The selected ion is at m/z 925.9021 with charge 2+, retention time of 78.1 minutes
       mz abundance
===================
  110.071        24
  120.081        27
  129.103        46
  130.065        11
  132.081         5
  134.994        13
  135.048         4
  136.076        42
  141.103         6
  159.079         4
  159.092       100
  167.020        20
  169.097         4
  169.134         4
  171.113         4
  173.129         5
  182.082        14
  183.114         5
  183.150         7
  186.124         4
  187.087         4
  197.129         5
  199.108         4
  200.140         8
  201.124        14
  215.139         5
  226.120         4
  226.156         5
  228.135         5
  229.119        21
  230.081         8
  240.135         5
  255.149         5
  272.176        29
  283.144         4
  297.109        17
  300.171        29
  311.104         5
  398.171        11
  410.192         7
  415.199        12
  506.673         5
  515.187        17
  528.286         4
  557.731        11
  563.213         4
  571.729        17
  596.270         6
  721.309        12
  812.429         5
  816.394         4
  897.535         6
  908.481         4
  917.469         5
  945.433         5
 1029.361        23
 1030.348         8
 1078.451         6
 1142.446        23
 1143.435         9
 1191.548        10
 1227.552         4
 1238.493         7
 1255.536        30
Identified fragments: 136.076 -> Imm-Y | 159.092 -> Imm-W | 182.082 -> y1 | 200.140 -> internal NI-CO | 201.124 -> internal LD-CO | 228.135 -> internal NI | 229.119 -> internal LD | 272.176 -> internal LW-CO | 297.109 -> y2 | 300.171 -> internal LW | 311.104 -> b2 | 410.192 -> y3 | 415.199 -> internal WLD | 506.673 -> b8-NH3++ | 515.187 -> b8++ | 563.213 -> b9-NH3++ | 571.729 -> b9++ | 596.270 -> y4 | 721.309 -> b11++ | 1029.361 -> b8 | 1078.451 -> b9-CH4SO | 1142.446 -> b9 | 1238.493 -> b10-NH3 | 1255.536 -> b10
Top candidate: YM(ox)EKCDENILWLDY (prob. 99%)
PTMs: oxidation on M2
Elemental formula: C83H119N17O27S2
Calculated monoisotopic mass: 1849.7903 Da
Bonds covered: 7 of 13
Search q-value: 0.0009
Protein: Pyruvate kinase PKM (PKM, P14618)
Protein positions: 148-161
Stretches of unproven order: Y1-M2, E3-N8

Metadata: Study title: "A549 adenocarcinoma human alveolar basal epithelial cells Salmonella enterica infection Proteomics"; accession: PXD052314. The study covers Escherichia coli and Homo sapiens. Sample details: strain: A549; material: cells. Protease digestion: not performed. Instrument: Orbitrap Exploris 480, HCD.